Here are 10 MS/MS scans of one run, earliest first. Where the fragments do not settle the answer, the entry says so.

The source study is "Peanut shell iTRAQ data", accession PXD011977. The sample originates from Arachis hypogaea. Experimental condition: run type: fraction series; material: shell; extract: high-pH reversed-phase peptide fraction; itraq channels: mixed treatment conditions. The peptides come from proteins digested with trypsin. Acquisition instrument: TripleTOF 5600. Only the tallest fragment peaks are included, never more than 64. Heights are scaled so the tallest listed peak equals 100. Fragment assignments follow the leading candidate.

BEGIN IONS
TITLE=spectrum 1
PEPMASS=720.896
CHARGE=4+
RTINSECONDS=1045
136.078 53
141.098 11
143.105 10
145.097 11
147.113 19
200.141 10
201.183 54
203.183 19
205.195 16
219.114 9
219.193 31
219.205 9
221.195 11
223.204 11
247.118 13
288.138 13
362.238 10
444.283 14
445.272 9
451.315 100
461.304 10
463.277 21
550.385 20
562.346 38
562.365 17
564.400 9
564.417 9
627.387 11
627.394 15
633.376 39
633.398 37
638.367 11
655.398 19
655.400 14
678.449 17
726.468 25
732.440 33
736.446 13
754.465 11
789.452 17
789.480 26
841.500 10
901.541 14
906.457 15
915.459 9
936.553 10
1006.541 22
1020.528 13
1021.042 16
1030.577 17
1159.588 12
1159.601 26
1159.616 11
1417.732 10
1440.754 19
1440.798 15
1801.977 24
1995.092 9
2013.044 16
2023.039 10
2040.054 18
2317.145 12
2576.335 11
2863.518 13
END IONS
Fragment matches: 451.315 = y1+, 564.400 = y2+, 678.449 = y3+, 841.500 = y4+, 655.398 = b3+, 754.465 = b4+, 901.541 = b5+, 1030.577 = b6+, 1159.616 = b7+, 915.459 = b13++, 2040.054 = b15+, 1020.528 = b15++, 2317.145 = b17+, 638.367 = b3-NH3+, 736.446 = b4-H2O+, 906.457 = b13-H2O++, 2023.039 = b15-NH3+, 627.394 = a3+, 726.468 = a4+, 136.078 = Y immonium
Suggested sequence: (+304.21)-RGHVFEEMQRPGTPLYNIK(+304.21)
Est. probability: 99%

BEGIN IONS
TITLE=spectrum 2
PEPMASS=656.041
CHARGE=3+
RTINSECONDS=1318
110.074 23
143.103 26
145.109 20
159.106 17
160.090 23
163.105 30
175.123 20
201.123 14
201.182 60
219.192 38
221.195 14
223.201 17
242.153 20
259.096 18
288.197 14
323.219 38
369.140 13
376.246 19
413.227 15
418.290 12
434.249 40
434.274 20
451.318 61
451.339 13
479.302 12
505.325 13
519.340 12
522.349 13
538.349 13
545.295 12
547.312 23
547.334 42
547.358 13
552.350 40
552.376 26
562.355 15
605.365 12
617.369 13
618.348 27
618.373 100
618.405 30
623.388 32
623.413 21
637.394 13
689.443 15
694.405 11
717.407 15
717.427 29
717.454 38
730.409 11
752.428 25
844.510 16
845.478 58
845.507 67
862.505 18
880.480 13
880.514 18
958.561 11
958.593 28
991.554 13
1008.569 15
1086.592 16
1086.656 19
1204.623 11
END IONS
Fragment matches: 451.318 = y1+, 552.376 = y2+, 623.413 = y3+, 880.514 = y5+, 1008.569 = y6+, 434.249 = b1+, 547.334 = b2+, 618.373 = b3+, 717.454 = b4+, 845.507 = b5+, 958.593 = b6+, 1086.656 = b7+, 862.505 = y5-H2O+, 991.554 = y6-NH3+, 519.340 = a2+
Suggested sequence: (+304.21)-ELAVQIQQEATK(+304.21)
Est. probability: 99%

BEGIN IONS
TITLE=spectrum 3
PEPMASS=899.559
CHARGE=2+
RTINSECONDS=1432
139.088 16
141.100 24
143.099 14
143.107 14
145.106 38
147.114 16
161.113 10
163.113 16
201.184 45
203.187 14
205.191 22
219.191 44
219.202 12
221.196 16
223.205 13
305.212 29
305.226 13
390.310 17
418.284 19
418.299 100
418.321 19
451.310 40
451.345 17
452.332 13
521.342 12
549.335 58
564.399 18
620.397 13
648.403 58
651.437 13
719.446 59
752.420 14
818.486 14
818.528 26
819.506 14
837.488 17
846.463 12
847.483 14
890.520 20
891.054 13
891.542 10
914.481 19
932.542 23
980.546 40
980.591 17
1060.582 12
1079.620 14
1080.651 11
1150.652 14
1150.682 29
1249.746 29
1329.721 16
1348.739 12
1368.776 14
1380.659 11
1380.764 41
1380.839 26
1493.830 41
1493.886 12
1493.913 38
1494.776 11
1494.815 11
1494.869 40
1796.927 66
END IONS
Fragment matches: 451.310 = y1+, 564.399 = y2+, 651.437 = y3+, 1079.620 = y7+, 1150.682 = y8+, 1249.746 = y9+, 1380.764 = y10+, 418.299 = b1+, 549.335 = b2+, 648.403 = b3+, 719.446 = b4+, 932.542 = b6+, 521.342 = a2+, 890.520 = parent-H2O++, 305.212 = whole tag
Suggested sequence: (+304.21)-IMVAVNQSSLK(+304.21)
Est. probability: 99%

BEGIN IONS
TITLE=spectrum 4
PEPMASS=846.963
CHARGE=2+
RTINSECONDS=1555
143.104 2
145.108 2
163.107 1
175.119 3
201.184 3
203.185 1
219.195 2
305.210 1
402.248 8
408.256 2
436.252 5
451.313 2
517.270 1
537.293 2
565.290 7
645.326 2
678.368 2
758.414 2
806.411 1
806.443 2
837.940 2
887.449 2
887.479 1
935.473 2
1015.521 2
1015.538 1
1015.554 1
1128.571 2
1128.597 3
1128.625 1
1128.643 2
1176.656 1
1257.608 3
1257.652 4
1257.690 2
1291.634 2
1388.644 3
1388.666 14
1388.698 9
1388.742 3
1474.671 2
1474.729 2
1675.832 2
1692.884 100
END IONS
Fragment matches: 175.119 = y1+, 402.248 = y3+, 517.270 = y4+, 645.326 = y5+, 758.414 = y6+, 887.449 = y7+, 1015.521 = y8+, 1128.597 = y9+, 1257.652 = y10+, 436.252 = b1+, 565.290 = b2+, 678.368 = b3+, 806.443 = b4+, 935.473 = b5+, 1291.634 = b8+, 1388.666 = b9-NH3+, 408.256 = a1+, 537.293 = a2+, 837.940 = parent-H2O++, 1692.884 = parent+, 305.210 = whole tag
Suggested sequence: (+304.21)-MELQEIQDNIR
Est. probability: 99%

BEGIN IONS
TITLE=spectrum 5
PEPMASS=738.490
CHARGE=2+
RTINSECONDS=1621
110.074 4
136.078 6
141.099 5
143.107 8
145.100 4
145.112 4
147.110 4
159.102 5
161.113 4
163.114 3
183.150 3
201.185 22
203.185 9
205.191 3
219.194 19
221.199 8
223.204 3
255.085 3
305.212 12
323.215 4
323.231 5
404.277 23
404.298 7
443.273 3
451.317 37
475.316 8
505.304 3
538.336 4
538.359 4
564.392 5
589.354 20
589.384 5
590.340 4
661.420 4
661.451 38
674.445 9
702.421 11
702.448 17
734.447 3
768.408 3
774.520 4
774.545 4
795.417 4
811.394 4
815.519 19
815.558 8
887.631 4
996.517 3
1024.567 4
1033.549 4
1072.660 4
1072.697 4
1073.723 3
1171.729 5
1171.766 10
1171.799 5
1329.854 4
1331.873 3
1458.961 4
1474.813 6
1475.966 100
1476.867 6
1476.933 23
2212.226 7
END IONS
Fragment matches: 451.317 = y1+, 564.392 = y2+, 661.451 = y3+, 774.545 = y4+, 887.631 = y5+, 1072.697 = y7+, 404.277 = b1+, 475.316 = b2+, 589.354 = b3+, 702.448 = b4+, 815.519 = b5+, 674.445 = a4+, 1475.966 = parent+, 305.212 = whole tag
Suggested sequence: (+304.21)-VANIIPLK(+304.21)
Est. probability: 99%

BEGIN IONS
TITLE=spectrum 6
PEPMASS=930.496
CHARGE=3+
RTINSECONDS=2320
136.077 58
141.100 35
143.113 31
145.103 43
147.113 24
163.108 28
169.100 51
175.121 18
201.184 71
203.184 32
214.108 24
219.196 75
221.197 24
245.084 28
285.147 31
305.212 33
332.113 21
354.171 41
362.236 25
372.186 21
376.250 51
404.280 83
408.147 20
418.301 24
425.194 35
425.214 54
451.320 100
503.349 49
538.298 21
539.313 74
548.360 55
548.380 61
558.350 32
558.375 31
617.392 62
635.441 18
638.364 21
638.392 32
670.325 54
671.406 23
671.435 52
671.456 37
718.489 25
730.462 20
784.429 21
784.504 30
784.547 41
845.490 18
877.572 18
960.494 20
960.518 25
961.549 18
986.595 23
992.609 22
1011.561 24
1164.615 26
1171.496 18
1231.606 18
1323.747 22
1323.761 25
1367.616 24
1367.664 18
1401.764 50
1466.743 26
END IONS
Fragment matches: 451.320 = y1+, 635.441 = y3+, 877.572 = y5+, 992.609 = y6+, 1323.747 = y9+, 404.280 = b1+, 503.349 = b2+, 617.392 = b3+, 730.462 = b4+, 845.490 = b5+, 960.518 = b6+, 1367.664 = b9+, 1466.743 = b10+, 136.077 = Y immonium, 305.212 = whole tag
Suggested sequence: (+304.21)-VVNIDDYEDVPAYDELALK(+304.21)
Est. probability: 99%

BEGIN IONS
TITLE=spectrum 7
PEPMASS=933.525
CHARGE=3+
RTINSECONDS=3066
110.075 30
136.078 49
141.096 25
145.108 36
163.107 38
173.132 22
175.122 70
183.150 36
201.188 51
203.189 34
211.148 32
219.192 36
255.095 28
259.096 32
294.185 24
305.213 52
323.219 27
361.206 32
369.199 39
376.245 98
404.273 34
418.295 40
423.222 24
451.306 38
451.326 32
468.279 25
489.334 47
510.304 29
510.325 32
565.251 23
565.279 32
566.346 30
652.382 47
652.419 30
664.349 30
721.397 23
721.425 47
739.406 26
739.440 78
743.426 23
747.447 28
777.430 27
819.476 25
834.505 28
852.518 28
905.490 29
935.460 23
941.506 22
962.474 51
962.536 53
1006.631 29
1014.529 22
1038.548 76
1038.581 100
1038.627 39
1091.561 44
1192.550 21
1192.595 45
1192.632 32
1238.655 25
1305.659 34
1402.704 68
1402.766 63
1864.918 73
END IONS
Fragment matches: 175.122 = y1+, 565.279 = y4+, 664.349 = y5+, 777.430 = y6+, 905.490 = y7+, 1091.561 = y9+, 1192.595 = y10+, 1305.659 = y11+, 1402.766 = y12+, 376.245 = b1+, 489.334 = b2+, 739.440 = b4+, 852.518 = b5+, 1038.581 = b7+, 721.425 = b4-H2O+, 834.505 = b5-H2O+, 136.078 = Y immonium, 305.213 = whole tag
Suggested sequence: (+304.21)-AIYSIADISGTPLTEGQIVNFER
Est. probability: 99%

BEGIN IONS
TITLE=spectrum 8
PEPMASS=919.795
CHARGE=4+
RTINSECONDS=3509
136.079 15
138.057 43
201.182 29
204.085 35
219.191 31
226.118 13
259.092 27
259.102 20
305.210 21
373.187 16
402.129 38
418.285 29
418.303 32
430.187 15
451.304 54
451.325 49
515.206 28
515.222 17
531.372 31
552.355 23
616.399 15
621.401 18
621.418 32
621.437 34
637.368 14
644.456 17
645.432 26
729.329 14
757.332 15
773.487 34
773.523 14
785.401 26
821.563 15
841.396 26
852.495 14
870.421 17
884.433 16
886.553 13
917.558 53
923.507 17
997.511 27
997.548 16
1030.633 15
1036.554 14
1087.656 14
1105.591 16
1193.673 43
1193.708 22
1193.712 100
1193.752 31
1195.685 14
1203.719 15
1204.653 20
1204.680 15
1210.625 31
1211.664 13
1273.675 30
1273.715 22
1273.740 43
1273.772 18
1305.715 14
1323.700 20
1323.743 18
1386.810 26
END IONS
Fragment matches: 451.325 = y1+, 621.418 = y3+, 1193.712 = y8+, 1323.700 = y23++, 418.303 = b1+, 531.372 = b2+, 644.456 = b3+, 773.487 = b4+, 917.558 = b6+, 1030.633 = b7+, 1087.656 = b8+, 1273.740 = b10+, 1386.810 = b11+, 1193.673 = y20-NH3++, 373.187 = PQF internal, 305.210 = whole tag
Suggested sequence: (+304.21)-ILLESGLGDAIVGGGVEDELLQPQFSIGLK(+304.21)
Est. probability: 90%

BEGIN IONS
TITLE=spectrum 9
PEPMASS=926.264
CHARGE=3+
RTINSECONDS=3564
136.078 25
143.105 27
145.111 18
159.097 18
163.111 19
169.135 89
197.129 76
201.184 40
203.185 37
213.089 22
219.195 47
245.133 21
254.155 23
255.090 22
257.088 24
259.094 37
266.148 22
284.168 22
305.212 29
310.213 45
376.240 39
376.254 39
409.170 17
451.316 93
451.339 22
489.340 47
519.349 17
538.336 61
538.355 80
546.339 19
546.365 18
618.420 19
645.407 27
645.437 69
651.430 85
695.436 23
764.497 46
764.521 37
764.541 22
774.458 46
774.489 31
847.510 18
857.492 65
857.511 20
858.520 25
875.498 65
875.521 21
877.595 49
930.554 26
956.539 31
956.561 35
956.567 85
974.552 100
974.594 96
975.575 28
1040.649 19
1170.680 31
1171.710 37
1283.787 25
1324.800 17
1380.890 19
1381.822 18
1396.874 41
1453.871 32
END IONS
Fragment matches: 451.316 = y1+, 1283.787 = y9+, 1396.874 = y10+, 1453.871 = y11+, 1380.890 = b7+, 1171.710 = y16-NH3++, 305.212 = whole tag
Suggested sequence: (+304.21)-LLK(+304.21)FVNGLHSLISPTPK(+304.21)
Est. probability: 60%
Alternative assignments: (+304.21)-K(+304.21)GWPK(+304.21)VLGAYIISK(+304.21) - 20%
More than one sequence is compatible with the scan.

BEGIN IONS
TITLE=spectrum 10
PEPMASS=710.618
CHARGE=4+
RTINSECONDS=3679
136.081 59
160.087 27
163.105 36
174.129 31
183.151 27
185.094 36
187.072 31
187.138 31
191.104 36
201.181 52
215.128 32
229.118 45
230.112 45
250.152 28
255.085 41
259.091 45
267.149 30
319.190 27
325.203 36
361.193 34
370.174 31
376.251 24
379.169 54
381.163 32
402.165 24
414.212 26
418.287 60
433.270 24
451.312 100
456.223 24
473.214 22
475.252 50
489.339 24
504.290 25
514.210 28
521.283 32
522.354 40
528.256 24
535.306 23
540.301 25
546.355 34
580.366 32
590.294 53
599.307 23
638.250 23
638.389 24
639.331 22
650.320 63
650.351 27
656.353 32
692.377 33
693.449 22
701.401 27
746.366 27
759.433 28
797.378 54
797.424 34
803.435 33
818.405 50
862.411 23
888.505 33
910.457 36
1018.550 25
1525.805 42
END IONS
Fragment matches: 590.294 = y5+, 818.405 = y7+, 521.283 = b2+, 650.320 = b3+
Suggested sequence: (+304.21)-SEEFIDAQVNALLSSLDIDSNVR
Est. probability: 60%